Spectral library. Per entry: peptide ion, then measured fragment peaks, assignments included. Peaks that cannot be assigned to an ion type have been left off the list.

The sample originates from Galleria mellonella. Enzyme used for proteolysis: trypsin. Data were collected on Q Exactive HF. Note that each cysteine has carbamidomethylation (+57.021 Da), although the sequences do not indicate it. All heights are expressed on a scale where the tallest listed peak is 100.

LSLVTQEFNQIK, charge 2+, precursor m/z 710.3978
<pre>
201.12|41 = b2
213.16|6 = internal-LV
230.11|11 = internal-TQ
243.11|8 = internal-NQ
260.20|8 = y2
262.12|5 = internal-FN
296.20|76 = b3-H2O
300.19|6 = internal-SLV
314.21|21 = b3
359.16|10 = internal-TQE
370.24|6 = y3-H2O
371.23|8 = y3-NH3
388.26|8 = y3
390.18|10 = internal-FNQ
485.27|6 = y4-NH3
502.30|21 = y4
519.22|7 = internal-QEFN
649.37|28 = y5
778.41|33 = y6
888.46|6 = y7-H2O
889.45|17 = y7-NH3
906.47|22 = y7
989.51|5 = y8-H2O
990.50|10 = y8-NH3
1007.52|100 = y8
1089.56|5 = y9-NH3
1106.59|34 = y9
1219.67|6 = y10
1306.70|6 = y11
</pre>
Certainty: 0.99

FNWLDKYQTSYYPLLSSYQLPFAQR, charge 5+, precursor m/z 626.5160
<pre>
201.12|13 = internal-LS
211.14|10 = internal-PL
217.13|5 = internal-PF-CO
229.12|6 = internal-LD
245.09|4 = b2-NH3
245.13|4 = internal-PF
262.12|11 = b2
292.13|10 = internal-YQ
309.67|21 = y5++
374.21|13 = y3
448.20|5 = b3
521.28|20 = y4
561.28|4 = b4
601.31|6 = y5-NH3
618.34|100 = y5
633.30|7 = b10-H2O++
715.33|4 = b11-NH3++
731.42|17 = y6
859.48|6 = y7
1022.54|3 = y8
1196.61|4 = y10
1283.61|3 = b10
1446.67|4 = b11
1609.72|6 = b12
</pre>
Certainty: 0.99